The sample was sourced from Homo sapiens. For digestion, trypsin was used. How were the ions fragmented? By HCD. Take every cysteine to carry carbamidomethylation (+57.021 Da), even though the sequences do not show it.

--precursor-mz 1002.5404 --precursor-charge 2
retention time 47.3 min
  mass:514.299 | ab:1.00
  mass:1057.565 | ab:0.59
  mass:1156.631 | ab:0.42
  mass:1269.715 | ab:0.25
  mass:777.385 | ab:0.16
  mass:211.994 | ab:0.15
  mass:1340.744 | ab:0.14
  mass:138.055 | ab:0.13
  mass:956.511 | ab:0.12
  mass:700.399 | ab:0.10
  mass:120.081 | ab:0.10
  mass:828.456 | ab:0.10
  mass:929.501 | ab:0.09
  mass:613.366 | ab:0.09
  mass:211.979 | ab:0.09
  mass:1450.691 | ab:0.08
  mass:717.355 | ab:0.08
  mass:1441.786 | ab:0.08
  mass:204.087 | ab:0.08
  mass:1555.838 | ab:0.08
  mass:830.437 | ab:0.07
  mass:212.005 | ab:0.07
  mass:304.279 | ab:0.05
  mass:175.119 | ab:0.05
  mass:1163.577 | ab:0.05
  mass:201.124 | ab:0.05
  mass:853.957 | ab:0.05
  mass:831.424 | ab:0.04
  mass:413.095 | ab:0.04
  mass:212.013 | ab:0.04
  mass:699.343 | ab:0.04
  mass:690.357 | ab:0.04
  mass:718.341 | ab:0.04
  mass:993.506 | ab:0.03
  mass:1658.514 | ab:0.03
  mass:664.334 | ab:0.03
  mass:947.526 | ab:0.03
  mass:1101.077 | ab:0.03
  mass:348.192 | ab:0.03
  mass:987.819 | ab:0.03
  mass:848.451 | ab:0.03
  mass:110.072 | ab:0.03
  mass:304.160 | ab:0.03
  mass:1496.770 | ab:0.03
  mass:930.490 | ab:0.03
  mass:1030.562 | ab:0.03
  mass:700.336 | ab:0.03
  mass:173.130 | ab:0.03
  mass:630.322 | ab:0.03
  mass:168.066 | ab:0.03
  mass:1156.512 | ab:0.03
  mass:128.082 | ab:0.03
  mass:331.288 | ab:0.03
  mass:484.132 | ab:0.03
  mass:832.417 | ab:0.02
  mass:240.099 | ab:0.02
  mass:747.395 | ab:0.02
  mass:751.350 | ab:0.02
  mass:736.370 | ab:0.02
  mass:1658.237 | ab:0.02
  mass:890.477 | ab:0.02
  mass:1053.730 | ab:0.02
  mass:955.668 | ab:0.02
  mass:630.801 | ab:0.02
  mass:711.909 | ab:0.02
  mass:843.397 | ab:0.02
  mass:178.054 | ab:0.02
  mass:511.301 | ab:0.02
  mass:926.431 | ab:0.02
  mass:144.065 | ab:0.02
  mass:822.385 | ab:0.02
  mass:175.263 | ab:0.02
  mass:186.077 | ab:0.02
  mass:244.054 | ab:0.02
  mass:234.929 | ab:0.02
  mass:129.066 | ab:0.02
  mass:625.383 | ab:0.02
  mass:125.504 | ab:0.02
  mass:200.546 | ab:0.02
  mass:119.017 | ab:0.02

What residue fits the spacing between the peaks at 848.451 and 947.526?
Observed 99.075, residue mass 99.068, matched to valine (V).

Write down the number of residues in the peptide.
The peptide is 18 residues long.

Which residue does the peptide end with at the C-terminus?
Arginine, written R.

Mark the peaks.
y(1) +R 175.119, y(2) +E 304.160, y(4) +PI 514.299, y(5) +V 613.366, y(6) +S 700.399, y(7) +Q 828.456, y(8) +Q 956.511, y(9) +T 1057.565, y(10) +V 1156.631, y(11) +L 1269.715, y(12) +A 1340.744, y(14) +NT 1555.838, b(2) +SL 201.124, b(3) +F 348.192, b(6) +TNT 664.334, b(8) +AL 848.451, b(9) +V 947.526, b(7)-H2O 717.355, b(7)-NH3 718.341, b(8)-H2O 830.437, b(8)-NH3 831.424, b(9)-H2O 929.501, b(9)-NH3 930.490, b(10)-H2O 1030.562, a(2) 173.130, F immonium 120.081

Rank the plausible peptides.
SLFTNTALVTQQSVPIER 99%

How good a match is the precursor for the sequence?
Taking 1002.5417 as the calculated m/z, the error equals -1.3 ppm.